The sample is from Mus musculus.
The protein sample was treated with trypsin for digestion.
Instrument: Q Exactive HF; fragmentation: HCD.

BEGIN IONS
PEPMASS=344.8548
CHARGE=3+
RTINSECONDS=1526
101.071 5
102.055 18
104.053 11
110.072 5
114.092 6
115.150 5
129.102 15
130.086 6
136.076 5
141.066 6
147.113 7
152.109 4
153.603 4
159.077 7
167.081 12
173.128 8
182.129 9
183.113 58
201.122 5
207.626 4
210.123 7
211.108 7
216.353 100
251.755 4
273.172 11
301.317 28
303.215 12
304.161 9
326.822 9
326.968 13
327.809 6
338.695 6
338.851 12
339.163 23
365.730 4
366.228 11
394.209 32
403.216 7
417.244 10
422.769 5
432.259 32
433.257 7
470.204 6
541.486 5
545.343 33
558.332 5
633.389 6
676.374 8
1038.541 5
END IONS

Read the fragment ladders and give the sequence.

The 3+ precursor ion, m/z 344.8548, has neutral mass 1031.543 Da.

Reading the y ions from the C-terminus, with water plus a proton (19.018) as the start:
y1 147.113: +128.095 = K
y2 303.215: +156.102 = R
y3 432.259: +129.044 = E
y4 545.343: +113.084 = L/I
y5 676.374: +131.031 = M
End of the y ladder to MH+: 356.18 = a gap of unknown composition

Combined: {356.18}MLERK. These steps give only the mass of each gap. L = Leu or Ile.

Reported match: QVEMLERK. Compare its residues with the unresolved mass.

Gap 356.18 -> QVE (356.170)
Calculated mass 1031.543 Da; observed 1031.543 Da.

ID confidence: almost certain, 99%
Fragment ions: {"y1": 147.113, "y2": 303.215, "y2++": 152.109, "y3": 432.259, "y4": 545.343, "y4++": 273.172, "y5": 676.374, "y5++": 338.695, "y6++": 403.216, "y1-H2O": 129.102, "y1-NH3": 130.086, "y3-H2O++": 207.626, "y6-H2O++": 394.209, "b2-H2O": 210.123, "b2-NH3": 211.108, "b3-H2O": 339.163, "b4-H2O": 470.204, "a1": 101.071, "precursor-H2O+++": 338.851, "imm E": 102.055, "imm M": 104.053}